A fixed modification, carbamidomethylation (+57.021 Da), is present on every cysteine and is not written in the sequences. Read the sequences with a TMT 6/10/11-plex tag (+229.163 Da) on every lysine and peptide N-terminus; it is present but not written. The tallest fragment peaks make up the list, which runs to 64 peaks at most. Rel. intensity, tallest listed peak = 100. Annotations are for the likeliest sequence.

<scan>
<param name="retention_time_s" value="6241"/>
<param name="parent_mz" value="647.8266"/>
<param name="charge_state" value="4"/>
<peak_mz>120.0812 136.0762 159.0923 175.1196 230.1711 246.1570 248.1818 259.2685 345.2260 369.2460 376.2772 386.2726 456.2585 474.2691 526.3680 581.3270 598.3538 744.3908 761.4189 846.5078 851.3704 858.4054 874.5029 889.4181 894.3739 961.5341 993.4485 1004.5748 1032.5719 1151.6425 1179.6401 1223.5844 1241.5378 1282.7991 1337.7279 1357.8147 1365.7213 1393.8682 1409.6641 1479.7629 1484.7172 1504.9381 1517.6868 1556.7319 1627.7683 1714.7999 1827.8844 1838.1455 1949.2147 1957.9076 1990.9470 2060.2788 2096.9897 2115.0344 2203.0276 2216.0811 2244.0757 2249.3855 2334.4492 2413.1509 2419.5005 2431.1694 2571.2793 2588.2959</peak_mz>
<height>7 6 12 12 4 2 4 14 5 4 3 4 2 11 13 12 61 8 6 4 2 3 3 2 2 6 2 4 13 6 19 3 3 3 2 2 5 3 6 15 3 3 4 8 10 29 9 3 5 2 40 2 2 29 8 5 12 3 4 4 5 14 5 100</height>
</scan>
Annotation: 2588.2959 precursor, 598.3538 b3, 1990.9470 y16, 2115.0344 b15, 1714.7999 y14, 1179.6401 b8, 1479.7629 b10, 1032.5719 b7, 581.3270 b3-NH3, 2244.0757 b16, 175.1196 y1, 159.0923 Imm-W, 474.2691 y4, 1627.7683 y13, 1827.8844 y15, 1556.7319 y12, 2203.0276 y18, 744.3908 b4-NH3, 120.0812 Imm-F, 761.4189 b4, 1151.6425 a8, 1409.6641 y11, 961.5341 b6, 136.0762 Imm-Y, 2216.0811 a16, 1365.7213 b9, 345.2260 y3, 1004.5748 a7, 386.2726 b1, 846.5078 a5, 230.1711 tag ion, 874.5029 b5, 1223.5844 y10, 993.4485 y8-NH3, 894.3739 y7-NH3, 1337.7279 a9, 456.2585 y4-H2O, 246.1570 y2
Top candidate: RPDYISAFWNVVNWDEVAR with a sodium ion in place of a proton (+21.982 Da) (unlocalised) [high, 90%]
Neutral mass: 2587.277 Da

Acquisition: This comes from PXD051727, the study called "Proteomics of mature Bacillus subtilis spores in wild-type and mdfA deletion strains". The sample material stems from Bacillus subtilis PY79. Experimental condition: strain: PY79; material: mature spores; extract: high pH reversed-phase peptide fraction; fraction: 7. Protease for the digest: trypsin. Which instrument? Orbitrap Fusion.